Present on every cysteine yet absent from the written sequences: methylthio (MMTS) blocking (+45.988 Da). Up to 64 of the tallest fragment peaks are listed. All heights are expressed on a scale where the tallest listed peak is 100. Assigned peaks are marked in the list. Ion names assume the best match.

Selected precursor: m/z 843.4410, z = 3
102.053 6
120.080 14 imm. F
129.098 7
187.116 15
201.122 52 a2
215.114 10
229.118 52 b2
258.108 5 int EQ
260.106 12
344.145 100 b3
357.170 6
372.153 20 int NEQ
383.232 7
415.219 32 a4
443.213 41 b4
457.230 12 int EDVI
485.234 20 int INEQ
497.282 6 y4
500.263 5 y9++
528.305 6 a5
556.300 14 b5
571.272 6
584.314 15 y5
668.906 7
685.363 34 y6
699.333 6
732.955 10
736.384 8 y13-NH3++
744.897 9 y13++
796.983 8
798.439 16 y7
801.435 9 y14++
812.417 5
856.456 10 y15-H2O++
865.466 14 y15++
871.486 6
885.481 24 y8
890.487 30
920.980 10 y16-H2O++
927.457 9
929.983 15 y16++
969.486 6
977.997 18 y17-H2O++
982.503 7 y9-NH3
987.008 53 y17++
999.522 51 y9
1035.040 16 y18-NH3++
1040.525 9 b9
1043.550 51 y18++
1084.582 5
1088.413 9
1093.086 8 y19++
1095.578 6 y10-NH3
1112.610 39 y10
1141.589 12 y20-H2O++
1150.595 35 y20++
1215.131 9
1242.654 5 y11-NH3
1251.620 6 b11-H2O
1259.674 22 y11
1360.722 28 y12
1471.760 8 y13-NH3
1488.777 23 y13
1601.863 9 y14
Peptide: VEDVINEQIQTFLNSITSNHVK
P(correct): 99%
Explained intensity: 84%
Order taken from the database: V1-E2, N19-K22

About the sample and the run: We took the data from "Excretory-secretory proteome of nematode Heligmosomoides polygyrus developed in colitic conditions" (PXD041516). Origin (species): Heligmosomoides polygyrus bakeri. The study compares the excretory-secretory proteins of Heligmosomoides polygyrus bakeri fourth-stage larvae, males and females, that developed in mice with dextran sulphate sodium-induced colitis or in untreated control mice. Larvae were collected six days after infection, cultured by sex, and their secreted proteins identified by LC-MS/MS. Conditions of this sample: material: excretory-secretory products; time: L4 stage (6 days post infection). Proteins were subjected to digestion with trypsin. MS instrument: LTQ Orbitrap Elite.